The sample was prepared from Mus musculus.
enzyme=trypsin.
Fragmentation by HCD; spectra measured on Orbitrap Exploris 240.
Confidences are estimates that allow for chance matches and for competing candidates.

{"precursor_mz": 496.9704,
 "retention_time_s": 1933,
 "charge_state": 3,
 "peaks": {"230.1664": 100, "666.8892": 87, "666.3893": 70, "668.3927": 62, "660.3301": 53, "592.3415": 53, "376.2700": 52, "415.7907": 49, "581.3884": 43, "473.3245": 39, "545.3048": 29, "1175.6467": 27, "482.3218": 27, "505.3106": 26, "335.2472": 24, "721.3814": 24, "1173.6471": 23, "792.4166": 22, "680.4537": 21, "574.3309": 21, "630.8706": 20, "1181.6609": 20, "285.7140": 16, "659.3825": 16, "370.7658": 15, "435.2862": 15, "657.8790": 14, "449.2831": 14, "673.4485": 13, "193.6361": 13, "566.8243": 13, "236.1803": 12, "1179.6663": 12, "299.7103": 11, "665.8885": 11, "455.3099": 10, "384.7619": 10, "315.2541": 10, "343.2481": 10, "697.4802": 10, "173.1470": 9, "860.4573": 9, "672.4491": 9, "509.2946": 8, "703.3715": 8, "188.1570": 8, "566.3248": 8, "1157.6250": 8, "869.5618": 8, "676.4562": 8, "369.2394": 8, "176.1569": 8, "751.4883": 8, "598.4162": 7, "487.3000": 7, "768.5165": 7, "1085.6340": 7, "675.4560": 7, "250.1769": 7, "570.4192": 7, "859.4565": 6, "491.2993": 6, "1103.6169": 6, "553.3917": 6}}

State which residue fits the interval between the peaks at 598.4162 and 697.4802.
Here the gap is 99.0640, a match for valine (V) with its residue mass of 99.0684.

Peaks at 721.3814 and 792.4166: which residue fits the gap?
Observed difference: 71.0352. Matching residue: alanine (A). Residue mass: 71.0371.

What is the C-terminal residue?
K, that is, lysine.

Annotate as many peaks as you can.
- y1 +K[TMT6plex], 376.2700
- y2 +E, 505.3106
- y3 +S, 592.3415
- y4 +E, 721.3814
- y5 +A, 792.4166
- b1²⁺ +[TMT6plex]-R, 193.6361
- b2²⁺ +L, 250.1769
- b3 +V, 598.4162
- b3²⁺, 299.7103
- b4 +V, 697.4802
- b5 +A, 768.5165
- b5²⁺, 384.7619
- b6²⁺ +E, 449.2831
- y2-H2O, 487.3000
- y3-H2O, 574.3309
- y4-H2O, 703.3715
- b2-NH3, 482.3218
- b3-NH3, 581.3884
- b4-NH3, 680.4537
- b5-NH3, 751.4883
- a3, 570.4192
- tag ion, 230.1664

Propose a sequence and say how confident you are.
[TMT6plex]-RLVVAESEK[TMT6plex]
Match confidence: very strong

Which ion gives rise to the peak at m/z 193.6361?
Ion: b1²⁺. m/z: 193.6361. Corresponds to the first residue (R), charge 2+.

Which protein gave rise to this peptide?
Nuclear mitotic apparatus protein 1 (Numa1, E9Q7G0), residues 1249 to 1257.

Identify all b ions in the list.
b1, b2, b3, b4, b5 and b6.